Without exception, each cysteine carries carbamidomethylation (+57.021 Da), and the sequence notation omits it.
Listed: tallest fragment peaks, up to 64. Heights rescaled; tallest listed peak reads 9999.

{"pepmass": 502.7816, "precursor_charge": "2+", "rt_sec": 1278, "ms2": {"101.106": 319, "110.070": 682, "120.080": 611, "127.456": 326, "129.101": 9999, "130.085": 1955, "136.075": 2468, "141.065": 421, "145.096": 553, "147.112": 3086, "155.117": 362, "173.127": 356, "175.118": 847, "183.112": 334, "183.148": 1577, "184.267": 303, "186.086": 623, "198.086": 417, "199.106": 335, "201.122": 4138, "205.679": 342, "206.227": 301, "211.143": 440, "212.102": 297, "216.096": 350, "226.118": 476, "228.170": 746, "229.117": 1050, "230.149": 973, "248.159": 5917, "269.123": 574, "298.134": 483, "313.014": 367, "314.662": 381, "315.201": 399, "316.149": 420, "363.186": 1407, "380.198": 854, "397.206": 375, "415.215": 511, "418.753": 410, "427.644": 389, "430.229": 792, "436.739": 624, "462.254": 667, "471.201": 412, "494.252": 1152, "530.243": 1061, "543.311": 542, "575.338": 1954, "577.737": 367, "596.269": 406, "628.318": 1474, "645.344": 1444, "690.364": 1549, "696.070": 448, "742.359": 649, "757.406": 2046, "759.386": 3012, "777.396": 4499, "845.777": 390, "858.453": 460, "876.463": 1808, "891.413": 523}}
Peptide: KVSN(deam)LVDTK (99%)
Chemical formula: C43H77N11O16; Precursor mass error: -6.3 ppm; Explained intensity: 67%; Backbone bonds with an ion: 8 of 8; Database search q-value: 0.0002; From protein: Peptidase family S9B, dipeptidylpeptidase IV domain protein (Fjoh_1419, A5FK22); Residues: 74-82; Residues the ladder does not order: none
Marked peaks: 101.11 -> a1, 129.10 -> y1-H2O, 130.09 -> y1-NH3, 147.11 -> y1, 201.12 -> internal-N(deam)L-CO, 211.14 -> b2-NH3, 228.17 -> b2, 229.12 -> internal-N(deam)L, 230.15 -> y2-H2O, 248.16 -> y2, 315.20 -> b3, 316.15 -> internal-SN(deam)L, 363.19 -> y3, 380.20 -> y7-H2O++, 415.22 -> internal-VSN(deam)L, 430.23 -> b4, 462.25 -> y4, 543.31 -> b5, 575.34 -> y5, 690.36 -> y6, 757.41 -> b7, 759.39 -> y7-H2O, 777.40 -> y7, 858.45 -> b8, 876.46 -> y8

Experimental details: Derived from Flavobacterium johnsoniae UW101. Recorded for this sample: strain: UW101; material: soluble fraction; extract: SDS-PAGE gel bands, trypsin digest. Enzyme: trypsin. Measured on Orbitrap Fusion Lumos.